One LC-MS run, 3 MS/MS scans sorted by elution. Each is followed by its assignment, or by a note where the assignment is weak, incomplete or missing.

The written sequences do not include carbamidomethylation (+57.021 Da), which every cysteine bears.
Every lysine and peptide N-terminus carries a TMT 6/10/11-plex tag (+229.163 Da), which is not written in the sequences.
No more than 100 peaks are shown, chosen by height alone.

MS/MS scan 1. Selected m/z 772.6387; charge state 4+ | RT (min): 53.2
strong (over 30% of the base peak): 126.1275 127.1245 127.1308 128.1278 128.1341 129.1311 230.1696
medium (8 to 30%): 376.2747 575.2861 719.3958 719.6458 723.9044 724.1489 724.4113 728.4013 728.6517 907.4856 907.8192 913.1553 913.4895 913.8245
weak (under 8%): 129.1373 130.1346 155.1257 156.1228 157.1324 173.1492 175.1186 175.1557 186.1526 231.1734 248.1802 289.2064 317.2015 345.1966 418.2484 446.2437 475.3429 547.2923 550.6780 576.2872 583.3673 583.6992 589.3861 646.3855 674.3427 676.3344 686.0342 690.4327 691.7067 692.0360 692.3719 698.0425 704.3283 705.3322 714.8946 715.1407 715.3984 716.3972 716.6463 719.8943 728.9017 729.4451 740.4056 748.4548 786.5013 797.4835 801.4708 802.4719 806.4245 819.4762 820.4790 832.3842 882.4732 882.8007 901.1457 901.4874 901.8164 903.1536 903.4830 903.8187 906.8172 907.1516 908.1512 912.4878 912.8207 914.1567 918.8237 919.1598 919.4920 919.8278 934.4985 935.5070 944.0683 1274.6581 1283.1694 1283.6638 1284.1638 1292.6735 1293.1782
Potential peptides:
#1 SEEEQS[Phospho]SS[Phospho]SVKKDETNVK: 30%
#2 SEEEQS[Phospho]SSS[Phospho]VKKDETNVK: 20%
#3 SEEEQS[Phospho]S[Phospho]SSVKKDETNVK: 10%
#4 SEEEQSS[Phospho]S[Phospho]SVKKDETNVK: 10%
#5 another sequence or form: 30%
The site of the modification is ambiguous.
Observed mass: 3086.526 Da
Annotated peaks (first sequence): 126.1275 [reporter ion], 127.1245 [reporter ion], 127.1308 [reporter ion], 128.1278 [reporter ion], 128.1341 [reporter ion], 129.1311 [reporter ion], 129.1373 [reporter ion], 130.1346 [reporter ion], 230.1696 [tag ion], 231.1734 [tag ion iso1], 289.2064 [a1], 317.2015 [b1], 376.2747 [y1], 418.2484 [a2], 446.2437 [b2], 475.3429 [y2], 547.2923 [a3], 575.2861 [b3], 576.2872 [b3 iso1], 583.3673 [y9(3+)], 583.6992 [y9(3+) iso1], 589.3861 [y3], 646.3855 [y7(2+)], 676.3344 [a4], 690.4327 [y4], 704.3283 [b4], 705.3322 [b4 iso1], 801.4708 [y5-H2O], 802.4719 [y5-H2O iso1], 819.4762 [y5], 820.4790 [y5 iso1], 832.3842 [b5], 934.4985 [y6], 935.5070 [y6 iso1]

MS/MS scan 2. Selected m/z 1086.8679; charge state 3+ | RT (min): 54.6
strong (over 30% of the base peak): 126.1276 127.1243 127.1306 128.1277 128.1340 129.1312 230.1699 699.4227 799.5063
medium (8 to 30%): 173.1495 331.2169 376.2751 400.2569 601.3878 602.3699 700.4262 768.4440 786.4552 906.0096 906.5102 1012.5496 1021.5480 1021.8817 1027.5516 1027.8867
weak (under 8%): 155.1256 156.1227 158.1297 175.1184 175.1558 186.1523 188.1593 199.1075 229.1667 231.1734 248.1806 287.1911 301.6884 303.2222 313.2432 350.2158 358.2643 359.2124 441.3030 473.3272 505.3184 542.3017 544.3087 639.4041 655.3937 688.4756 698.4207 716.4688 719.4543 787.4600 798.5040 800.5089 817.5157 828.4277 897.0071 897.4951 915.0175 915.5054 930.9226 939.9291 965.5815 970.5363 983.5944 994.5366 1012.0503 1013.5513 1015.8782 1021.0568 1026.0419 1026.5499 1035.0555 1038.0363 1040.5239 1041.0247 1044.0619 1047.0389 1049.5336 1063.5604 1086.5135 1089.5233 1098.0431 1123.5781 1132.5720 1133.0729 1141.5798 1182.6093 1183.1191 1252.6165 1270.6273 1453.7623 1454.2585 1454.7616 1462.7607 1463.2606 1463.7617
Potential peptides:
#1 EKTPS[Phospho]PKEEDEEPES[Phospho]PPEK: 95%
Matched intensity: 73%
Protein match: Nuclear ubiquitous casein and cyclin-dependent kinase substrate 1 (NUCKS1, Q9H1E3)
Observed mass: 3257.582 Da
Annotated peaks: 126.1276 [reporter ion], 127.1243 [reporter ion], 127.1306 [reporter ion], 128.1277 [reporter ion], 128.1340 [reporter ion], 129.1312 [reporter ion], 199.1075 [internal TP], 230.1699 [tag ion], 231.1734 [tag ion iso1], 301.6884 [y3(2+)], 331.2169 [a1], 350.2158 [y4(2+)], 358.2643 [y1-H2O], 359.2124 [b1], 376.2751 [y1], 400.2569 [b3-H2O(2+)], 505.3184 [y2], 602.3699 [y3], 688.4756 [a2], 699.4227 [y4], 700.4262 [y4 iso1], 716.4688 [b2], 719.4543 [b7-H3PO4(2+)], 768.4440 [b7(2+)], 799.5063 [b3-H2O], 800.5089 [b3-H2O iso1], 817.5157 [b3], 828.4277 [internal PKEED], 906.0096 [b10-H3PO4(2+)], 906.5102 [b10-H3PO4(2+) iso1], 970.5363 [b11-H3PO4(2+)], 983.5944 [b5-H3PO4], 994.5366 [y7-H3PO4], 1035.0555 [b12-H3PO4(2+)], 1040.5239 [y14-H3PO4(2+)], 1041.0247 [y14-H3PO4(2+) iso1], 1063.5604 [b5-H2O], 1089.5233 [y14(2+)], 1123.5781 [y8-H3PO4], 1132.5720 [b13(2+)], 1133.0729 [b13(2+) iso1], 1252.6165 [y9-H3PO4]

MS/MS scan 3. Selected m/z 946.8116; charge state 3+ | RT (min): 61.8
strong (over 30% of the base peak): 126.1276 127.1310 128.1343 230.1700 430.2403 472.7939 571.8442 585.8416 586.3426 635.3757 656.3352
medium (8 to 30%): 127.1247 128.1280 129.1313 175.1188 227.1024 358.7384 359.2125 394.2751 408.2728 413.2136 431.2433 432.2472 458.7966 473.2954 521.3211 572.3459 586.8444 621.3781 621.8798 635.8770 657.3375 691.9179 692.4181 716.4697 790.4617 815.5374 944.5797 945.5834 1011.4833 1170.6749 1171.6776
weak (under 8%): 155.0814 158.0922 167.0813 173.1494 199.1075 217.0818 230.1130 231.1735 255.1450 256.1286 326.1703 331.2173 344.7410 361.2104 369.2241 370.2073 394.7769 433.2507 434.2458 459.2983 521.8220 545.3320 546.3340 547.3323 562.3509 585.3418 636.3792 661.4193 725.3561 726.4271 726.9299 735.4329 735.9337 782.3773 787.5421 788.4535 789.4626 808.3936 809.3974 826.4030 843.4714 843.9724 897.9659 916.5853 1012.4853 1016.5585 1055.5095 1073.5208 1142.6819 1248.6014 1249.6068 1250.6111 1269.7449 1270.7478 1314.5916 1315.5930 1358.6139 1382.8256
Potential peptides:
#1 EKVEPEVLSTDTQTS[Phospho]PEPGTR: 95%
Matched intensity: 78%
Protein match: Lysine-specific demethylase 5A (KDM5A, P29375)
Observed mass: 2837.413 Da
Annotated peaks: 126.1276 [reporter ion], 127.1247 [reporter ion], 127.1310 [reporter ion], 128.1280 [reporter ion], 128.1343 [reporter ion], 129.1313 [reporter ion], 155.0814 [internal PG], 158.0922 [y1-NH3], 175.1188 [y1], 199.1075 [internal EP-CO], 217.0818 [internal TD], 227.1024 [internal EP], 230.1130 [internal TQ], 230.1700 [tag ion], 231.1735 [tag ion iso1], 256.1286 [internal PGT], 326.1703 [internal VEP], 331.2173 [a1], 358.7384 [b2(2+)], 359.2125 [b1], 408.2728 [b3(2+)], 413.2136 [y4-NH3], 430.2403 [y4], 431.2433 [y4 iso1], 472.7939 [b4(2+)], 473.2954 [b4(2+) iso1], 521.3211 [b5(2+)], 521.8220 [b5(2+) iso1], 585.8416 [b6(2+)], 586.3426 [b6(2+) iso1], 586.8444 [b6(2+) iso2], 635.3757 [b7(2+)], 635.8770 [b7(2+) iso1], 636.3792 [b7(2+) iso2], 656.3352 [y6], 657.3375 [y6 iso1], 691.9179 [b8(2+)], 692.4181 [b8(2+) iso1], 716.4697 [b2], 725.3561 [y7-H3PO4], 726.4271 [b9-H2O(2+)], 726.9299 [b9-H2O(2+) iso1], 735.4329 [b9(2+)], 735.9337 [b9(2+) iso1], 787.5421 [a3], 815.5374 [b3], 826.4030 [y8-H3PO4], 843.4714 [b11(2+)], 843.9724 [b11(2+) iso1], 916.5853 [a4], 944.5797 [b4], 945.5834 [b4 iso1], 1055.5095 [y10-H3PO4], 1142.6819 [a6], 1170.6749 [b6], 1171.6776 [b6 iso1], 1269.7449 [b7], 1270.7478 [b7 iso1], 1358.6139 [y13-H3PO4], 1382.8256 [b8]

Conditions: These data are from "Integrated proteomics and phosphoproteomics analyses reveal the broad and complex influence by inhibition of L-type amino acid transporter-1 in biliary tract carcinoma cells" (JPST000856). The sample was sourced from Homo sapiens. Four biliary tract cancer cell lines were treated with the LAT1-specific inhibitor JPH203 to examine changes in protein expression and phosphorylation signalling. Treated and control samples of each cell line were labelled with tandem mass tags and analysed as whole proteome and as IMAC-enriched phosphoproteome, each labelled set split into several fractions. The proteins had been digested by trypsin. For these measurements the instrument was Q Exactive.